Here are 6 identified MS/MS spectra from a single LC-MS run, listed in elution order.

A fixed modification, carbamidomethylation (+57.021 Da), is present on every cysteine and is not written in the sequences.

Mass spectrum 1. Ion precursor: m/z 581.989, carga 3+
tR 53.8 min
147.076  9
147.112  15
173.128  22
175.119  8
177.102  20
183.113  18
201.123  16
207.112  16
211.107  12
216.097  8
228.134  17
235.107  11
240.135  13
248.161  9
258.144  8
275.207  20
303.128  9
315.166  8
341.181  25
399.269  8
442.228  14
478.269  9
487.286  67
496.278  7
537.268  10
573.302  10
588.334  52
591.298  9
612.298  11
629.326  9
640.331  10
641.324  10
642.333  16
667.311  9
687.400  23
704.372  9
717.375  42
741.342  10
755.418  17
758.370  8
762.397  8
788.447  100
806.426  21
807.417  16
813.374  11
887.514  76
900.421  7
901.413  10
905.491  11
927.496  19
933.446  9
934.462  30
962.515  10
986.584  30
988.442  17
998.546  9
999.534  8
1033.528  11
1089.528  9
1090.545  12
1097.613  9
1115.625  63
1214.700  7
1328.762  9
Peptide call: LNSTNVEVVTVTPDKK
Confidence in the match: secure
Other possibilities: none in contention
Source protein: Proteasome subunit alpha type (g.15575, A0A1B6EX92)
Observed mass: 1742.945 Da
Order not fixed by the main ion series: L1-N2, P13-D14
Assigned peaks: y1 (147.112), VT-CO internal (173.128), VT-H2O internal (183.113), VT internal (201.123), b2-NH3 (211.107), TN internal (216.097), b2 (228.134), y2 (275.207), NST internal (303.128), b3 (315.166), PDK internal (341.181), NVEV internal (442.228), y4 (487.286), y5 (588.334), b6-NH3 (612.298), b6 (629.326), y6 (687.400), b7-NH3 (741.342), b7 (758.370), y7 (788.447), y15-NH3(2+) (807.417), y8 (887.514), y9 (986.584), y10-H2O (1097.613), y10 (1115.625), y11 (1214.700), y12 (1328.762)

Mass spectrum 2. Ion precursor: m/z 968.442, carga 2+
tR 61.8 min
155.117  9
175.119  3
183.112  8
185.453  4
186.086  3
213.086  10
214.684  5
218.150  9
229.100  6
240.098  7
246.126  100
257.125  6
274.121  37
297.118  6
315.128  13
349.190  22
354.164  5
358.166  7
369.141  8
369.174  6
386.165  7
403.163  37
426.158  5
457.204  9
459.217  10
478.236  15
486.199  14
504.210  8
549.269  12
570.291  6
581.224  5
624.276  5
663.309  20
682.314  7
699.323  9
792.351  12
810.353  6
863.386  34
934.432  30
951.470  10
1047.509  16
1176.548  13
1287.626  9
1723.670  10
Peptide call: CLETQQELAAENAEMAK
Confidence in the match: secure
Other possibilities: none in contention
Observed mass: 1934.869 Da
Order not fixed by the main ion series: C1-L2, A16-K17
Assigned peaks: NA internal (186.086), y2 (218.150), a2 (246.126), QQ internal (257.125), b2 (274.121), AEN-H2O internal (297.118), AEN internal (315.128), y3 (349.190), QQE internal (386.165), b3 (403.163), y4 (478.236), b4-H2O (486.199), b4 (504.210), y5 (549.269), y6 (663.309), y7 (792.351), y8 (863.386), y9 (934.432), y10 (1047.509), y11 (1176.548)

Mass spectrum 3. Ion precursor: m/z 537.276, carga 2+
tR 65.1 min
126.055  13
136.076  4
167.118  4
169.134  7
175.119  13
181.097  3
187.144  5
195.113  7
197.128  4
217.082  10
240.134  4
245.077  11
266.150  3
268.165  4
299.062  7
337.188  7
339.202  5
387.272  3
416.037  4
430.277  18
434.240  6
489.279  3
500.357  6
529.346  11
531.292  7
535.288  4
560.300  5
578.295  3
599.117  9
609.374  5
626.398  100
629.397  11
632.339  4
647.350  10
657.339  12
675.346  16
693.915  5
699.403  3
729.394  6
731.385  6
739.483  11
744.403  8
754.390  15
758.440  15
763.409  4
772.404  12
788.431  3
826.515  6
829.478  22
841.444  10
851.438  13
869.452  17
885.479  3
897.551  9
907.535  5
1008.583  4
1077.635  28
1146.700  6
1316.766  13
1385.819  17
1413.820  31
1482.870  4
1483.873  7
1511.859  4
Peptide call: DEAEEIVLR
Confidence in the match: probable
Other possibilities: none in contention
Observed mass: 1072.537 Da
Order not fixed by the main ion series: D1-E2, V7-L8
Assigned peaks: y1 (175.119), a2 (217.082), b2 (245.077), y3 (387.272), y4 (500.357), y5 (629.397), y6 (758.440), y7 (829.478)

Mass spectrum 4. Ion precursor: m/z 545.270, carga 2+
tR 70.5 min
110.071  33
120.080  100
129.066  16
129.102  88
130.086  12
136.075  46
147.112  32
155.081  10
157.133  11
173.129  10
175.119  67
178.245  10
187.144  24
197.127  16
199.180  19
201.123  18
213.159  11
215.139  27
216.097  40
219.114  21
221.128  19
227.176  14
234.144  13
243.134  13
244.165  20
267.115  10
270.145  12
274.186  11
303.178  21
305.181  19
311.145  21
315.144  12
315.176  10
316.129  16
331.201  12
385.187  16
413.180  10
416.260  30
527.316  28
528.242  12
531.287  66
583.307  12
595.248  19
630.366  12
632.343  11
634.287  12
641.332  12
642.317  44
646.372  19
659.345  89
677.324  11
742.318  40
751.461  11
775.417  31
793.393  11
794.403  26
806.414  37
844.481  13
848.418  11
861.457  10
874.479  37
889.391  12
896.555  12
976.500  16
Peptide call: (pyro)-QATFQDLQR
Confidence in the match: secure
Other possibilities: none in contention
Source protein: Polycystin domain-containing protein (g.19943, A0A1B6GVF8)
Observed mass: 1088.525 Da
Order not fixed by the main ion series: Q1-T3
Assigned peaks: Imm-F (120.080), a2 (155.081), y1 (175.119), y2 (303.178), b4-H2O (413.180), y3 (416.260), y4 (531.287), y5-H2O (641.332), y5-NH3 (642.317), y5 (659.345), y6 (806.414)

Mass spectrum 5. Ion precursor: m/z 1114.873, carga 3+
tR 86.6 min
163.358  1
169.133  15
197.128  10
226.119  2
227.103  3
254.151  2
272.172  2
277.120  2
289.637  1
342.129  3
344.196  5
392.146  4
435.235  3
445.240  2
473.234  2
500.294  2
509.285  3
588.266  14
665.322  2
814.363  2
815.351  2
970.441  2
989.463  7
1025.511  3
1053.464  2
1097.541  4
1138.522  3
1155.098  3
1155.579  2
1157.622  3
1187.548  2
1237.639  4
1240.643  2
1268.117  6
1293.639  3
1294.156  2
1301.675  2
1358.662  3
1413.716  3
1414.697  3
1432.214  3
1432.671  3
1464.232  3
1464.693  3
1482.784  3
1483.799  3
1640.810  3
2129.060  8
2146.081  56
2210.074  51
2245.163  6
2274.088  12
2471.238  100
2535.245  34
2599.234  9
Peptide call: GVPVFEDPEVPPPRPTSPVLDM(ox)ASM(ox)TEYPR
Confidence in the match: probable
Other possibilities: none in contention
Observed mass: 3341.597 Da
Order not fixed by the main ion series: G1-P3, V4-F5, E6-D7, P8-E9, P11-M25, T26-E27, P29-R30
Assigned peaks: b3 (254.151), y2 (272.172), y3 (435.235), b5 (500.294), y5 (665.322), b9 (970.441), y9-CH4SO (1053.464), y20 (2274.088), y23-CH4SO (2535.245), y23 (2599.234)

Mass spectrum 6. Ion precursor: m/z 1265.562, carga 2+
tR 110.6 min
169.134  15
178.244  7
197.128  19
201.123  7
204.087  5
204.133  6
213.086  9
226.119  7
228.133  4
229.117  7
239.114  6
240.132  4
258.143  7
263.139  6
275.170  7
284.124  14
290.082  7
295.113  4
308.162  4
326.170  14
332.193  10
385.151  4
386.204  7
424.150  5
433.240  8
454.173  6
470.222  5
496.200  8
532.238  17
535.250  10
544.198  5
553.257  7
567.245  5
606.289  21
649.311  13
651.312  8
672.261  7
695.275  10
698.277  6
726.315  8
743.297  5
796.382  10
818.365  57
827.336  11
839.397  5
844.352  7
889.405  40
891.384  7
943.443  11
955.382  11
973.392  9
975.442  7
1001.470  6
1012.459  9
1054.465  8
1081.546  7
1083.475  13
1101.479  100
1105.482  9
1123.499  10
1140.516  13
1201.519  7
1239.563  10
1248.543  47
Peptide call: DLPVYGDFM(ox)EVFPDAPDAMEQK
Confidence in the match: probable
Other possibilities: none in contention
Source protein: Uncharacterized protein (g.16097, A0A1B6G5A7)
Observed mass: 2529.109 Da
Order not fixed by the main ion series: D1-L2, V4-M9, E10-V11, P13-D14, P16-D17, M19-E20, Q21-K22
Assigned peaks: PV-CO internal (169.134), PV internal (197.128), a2 (201.123), PD internal (213.086), b2 (229.117), y2-NH3 (258.143), VY internal (263.139), y2 (275.170), PDA internal (284.124), b3-H2O (308.162), b3 (326.170), y3-H2O (386.204), FM(ox)E internal (424.150), PDAPD internal (496.200), PVYGD internal (532.238), y4 (535.250), y5 (606.289), PDAMEQ internal (672.261), y7 (818.365), y8 (889.405), b9 (1054.465), y10-H2O (1083.475), y10 (1101.479), y11 (1248.543)

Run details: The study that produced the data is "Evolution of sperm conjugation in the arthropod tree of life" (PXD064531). Experimental condition: organism: Cuerna striata; material: spermatostyles (pooled from several males); extract: SDS-PAGE gel slice, in-gel tryptic digest; fraction: gel slice 2. The protease used was trypsin. Source instrument: Orbitrap Fusion Lumos.